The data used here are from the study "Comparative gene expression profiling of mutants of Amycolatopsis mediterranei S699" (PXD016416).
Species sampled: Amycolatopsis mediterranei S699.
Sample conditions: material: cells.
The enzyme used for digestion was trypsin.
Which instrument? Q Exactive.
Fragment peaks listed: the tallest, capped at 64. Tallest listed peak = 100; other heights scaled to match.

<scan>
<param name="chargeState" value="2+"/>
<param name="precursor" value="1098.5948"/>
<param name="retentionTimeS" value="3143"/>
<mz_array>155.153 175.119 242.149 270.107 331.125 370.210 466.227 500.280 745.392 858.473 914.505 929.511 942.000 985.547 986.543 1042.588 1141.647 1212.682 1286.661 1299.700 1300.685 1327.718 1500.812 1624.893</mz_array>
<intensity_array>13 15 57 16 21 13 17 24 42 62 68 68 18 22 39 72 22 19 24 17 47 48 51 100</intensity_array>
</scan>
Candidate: GALQSDPSIDAVLALNSQVAAR
Match probability: 90%
Mods: none | Calculated monoisotopic mass: 2195.1546 Da | Error: +9.3 ppm | Share of listed intensity explained: 60% | Cleavages seen: 11 of 21 | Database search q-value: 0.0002 | Protein's organism: Amycolatopsis mediterranei | Measured neutral mass: 2195.175 Da
Labelled peaks: 175.119 y1 | 745.392 y7 | 858.473 y8 | 929.511 y9 | 1042.588 y10 | 1141.647 y11 | 1212.682 y12 | 1327.718 y13 | 1624.893 y16 | 242.149 b3 | 370.210 b4 | 331.125 internal QSD